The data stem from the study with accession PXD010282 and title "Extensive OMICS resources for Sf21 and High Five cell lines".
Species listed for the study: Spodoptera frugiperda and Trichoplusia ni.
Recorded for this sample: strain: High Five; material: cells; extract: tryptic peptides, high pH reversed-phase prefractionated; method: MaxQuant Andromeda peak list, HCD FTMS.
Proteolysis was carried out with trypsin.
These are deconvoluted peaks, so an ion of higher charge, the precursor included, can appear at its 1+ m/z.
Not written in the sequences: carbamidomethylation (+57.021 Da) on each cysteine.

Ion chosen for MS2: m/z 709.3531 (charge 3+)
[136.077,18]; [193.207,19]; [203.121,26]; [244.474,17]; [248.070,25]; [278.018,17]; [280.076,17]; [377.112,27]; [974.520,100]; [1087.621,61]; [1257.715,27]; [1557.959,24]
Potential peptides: {"SCEISEYGILSEVENIRK": "90%"}
Modifications: only the fixed ones | Molecular formula: C90H148N24O33S | Precursor mass error: +0.6 ppm | Cleavages seen: 5 of 17 | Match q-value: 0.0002 | Protein: Uncharacterized protein LOC113497174 (LOC113497174, A0A7E5VVN5) | Residues: 482-499 | Observed mass: 2125.037 Da
Identified fragments: {"136.077": "immonium Y", "248.070": "b2", "377.112": "b3", "974.520": "y8", "1087.621": "y9", "1257.715": "y11"}